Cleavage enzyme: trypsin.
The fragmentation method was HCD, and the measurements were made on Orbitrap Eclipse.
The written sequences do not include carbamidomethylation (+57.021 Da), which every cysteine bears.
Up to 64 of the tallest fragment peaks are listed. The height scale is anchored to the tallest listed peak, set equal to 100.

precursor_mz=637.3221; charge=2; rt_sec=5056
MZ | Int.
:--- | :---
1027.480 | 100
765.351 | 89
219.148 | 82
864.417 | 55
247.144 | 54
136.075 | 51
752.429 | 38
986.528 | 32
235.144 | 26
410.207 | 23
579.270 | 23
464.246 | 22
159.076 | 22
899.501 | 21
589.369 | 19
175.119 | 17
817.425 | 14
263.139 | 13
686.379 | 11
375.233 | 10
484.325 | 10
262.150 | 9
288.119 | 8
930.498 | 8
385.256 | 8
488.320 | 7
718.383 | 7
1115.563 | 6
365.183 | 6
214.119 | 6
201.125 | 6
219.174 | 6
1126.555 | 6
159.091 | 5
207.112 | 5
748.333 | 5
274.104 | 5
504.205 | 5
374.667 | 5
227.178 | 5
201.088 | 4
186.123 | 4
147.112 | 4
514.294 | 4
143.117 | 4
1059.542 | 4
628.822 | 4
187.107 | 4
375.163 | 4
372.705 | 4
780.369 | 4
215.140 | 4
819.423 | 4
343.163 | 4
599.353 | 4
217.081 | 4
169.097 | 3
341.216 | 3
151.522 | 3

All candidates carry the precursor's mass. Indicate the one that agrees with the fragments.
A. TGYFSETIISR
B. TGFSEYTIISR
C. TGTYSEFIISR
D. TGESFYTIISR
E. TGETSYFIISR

D; TGESFYTIISR. How many b and y ions match? 7 for A, 8 for B, 6 for C, 11 for D and 8 for E.

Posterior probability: 0.99
Assignments: Y immonium at 136.075 | b2 at 159.076 | y1 at 175.119 | y2 at 262.150 | internal GES at 274.104 | b3 at 288.119 | y3 at 375.233 | y4 at 488.320 | b5-H2O at 504.205 | y5 at 589.369 | y6 at 752.429 | y7 at 899.501 | y8 at 986.528 | y9 at 1115.563